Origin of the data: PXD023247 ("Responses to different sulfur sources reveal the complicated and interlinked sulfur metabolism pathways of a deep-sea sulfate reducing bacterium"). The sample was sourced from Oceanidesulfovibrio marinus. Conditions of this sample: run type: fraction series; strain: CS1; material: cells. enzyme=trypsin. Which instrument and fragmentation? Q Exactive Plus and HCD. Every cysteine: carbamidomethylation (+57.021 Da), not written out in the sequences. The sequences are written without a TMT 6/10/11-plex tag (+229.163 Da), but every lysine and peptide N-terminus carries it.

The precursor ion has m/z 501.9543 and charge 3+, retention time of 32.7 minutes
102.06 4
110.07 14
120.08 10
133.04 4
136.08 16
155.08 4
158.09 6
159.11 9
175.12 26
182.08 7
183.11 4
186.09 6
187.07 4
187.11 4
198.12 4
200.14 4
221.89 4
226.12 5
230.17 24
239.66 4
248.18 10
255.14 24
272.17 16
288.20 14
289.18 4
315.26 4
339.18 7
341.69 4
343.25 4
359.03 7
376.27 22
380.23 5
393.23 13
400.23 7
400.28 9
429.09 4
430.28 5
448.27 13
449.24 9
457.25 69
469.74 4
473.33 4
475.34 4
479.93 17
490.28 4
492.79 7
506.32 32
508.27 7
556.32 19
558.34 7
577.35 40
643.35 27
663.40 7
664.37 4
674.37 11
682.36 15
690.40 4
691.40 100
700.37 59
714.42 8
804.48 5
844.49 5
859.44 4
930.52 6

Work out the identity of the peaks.
175.12: y1, 272.17: y2, 400.23: y3, 457.25: y4, 556.32: y5, 643.35: y6, 700.37: y7, 393.23: b1, 506.32: b2, 577.35: b3, 691.40: b4, 804.48: b5, 158.09: y1-17, 255.14: y2-17, 682.36: y7-18, 341.69: y7-18^2, 674.37: b4-17, 930.52: b7-18, 663.40: a4, 159.11: SV-28 internal, 186.09: AN internal, 187.11: SV internal, 198.12: QP-28 internal, 226.12: QP internal, 136.08: immonium Y, 230.17: cleaved tag

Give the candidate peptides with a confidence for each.
YIANIGSVGQPR
Probability correct: 99%
Next best: none

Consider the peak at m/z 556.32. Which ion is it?
The m/z 556.32 peak is y5, meaning the last 5 residues (VGQPR), charge 1+.

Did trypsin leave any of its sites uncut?
None were missed.

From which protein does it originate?
Metallophosphoesterase family protein (E8L03_15035, A0ABX6NKL4), residues 181 to 192 (not unique: other genes encoding it, 1).

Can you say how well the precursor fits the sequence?
That is an error of +0.2 ppm, since the calculated m/z is 501.9542.